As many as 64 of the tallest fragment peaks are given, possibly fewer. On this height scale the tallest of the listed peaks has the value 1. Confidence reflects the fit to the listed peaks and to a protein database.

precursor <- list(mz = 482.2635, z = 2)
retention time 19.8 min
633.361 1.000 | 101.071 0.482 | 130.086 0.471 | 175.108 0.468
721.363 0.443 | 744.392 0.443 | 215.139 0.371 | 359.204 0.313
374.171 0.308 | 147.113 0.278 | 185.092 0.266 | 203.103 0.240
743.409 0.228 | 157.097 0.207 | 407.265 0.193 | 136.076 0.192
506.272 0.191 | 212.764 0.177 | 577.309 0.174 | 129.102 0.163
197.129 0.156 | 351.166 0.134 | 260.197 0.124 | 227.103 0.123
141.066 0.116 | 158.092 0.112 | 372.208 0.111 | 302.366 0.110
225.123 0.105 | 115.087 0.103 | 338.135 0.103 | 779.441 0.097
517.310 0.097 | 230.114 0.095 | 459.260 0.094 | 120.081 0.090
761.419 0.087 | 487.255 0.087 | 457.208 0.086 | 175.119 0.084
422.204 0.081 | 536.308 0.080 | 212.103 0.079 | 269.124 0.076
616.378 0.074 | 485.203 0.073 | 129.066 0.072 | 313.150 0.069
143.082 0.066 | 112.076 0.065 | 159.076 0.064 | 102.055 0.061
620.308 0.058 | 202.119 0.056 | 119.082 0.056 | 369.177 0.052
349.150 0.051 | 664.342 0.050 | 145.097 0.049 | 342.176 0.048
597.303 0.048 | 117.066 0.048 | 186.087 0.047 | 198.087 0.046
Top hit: TTQPEFIK
Estimated confidence: confident
Modified residues: none; Backbone bonds with an ion: 6 of 7; Measured neutral mass: 962.512 Da
Peak labels:
imm. Q 101.071
imm. E 102.055
imm. F 120.081
y(1)-H2O 129.102
y(1)-NH3 130.086
y(1) 147.113
a(2) 175.108
b(2)-H2O 185.092
int(TQ-CO) 202.119
b(2) 203.103
int(TQ-H2O) 212.103
int(PE) 227.103
int(TQ) 230.114
y(2) 260.197
b(3)-H2O 313.150
y(6)-H2O++ 372.208
int(PEF) 374.171
y(3) 407.265
int(PEFI) 487.255
y(4) 536.308
y(5) 633.361
y(6)-H2O 743.409
y(6)-NH3 744.392
y(6) 761.419

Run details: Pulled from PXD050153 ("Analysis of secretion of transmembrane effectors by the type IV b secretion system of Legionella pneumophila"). The sample comes from Legionella pneumophila. Digestion protease: trypsin. Measured on Q Exactive (HCD).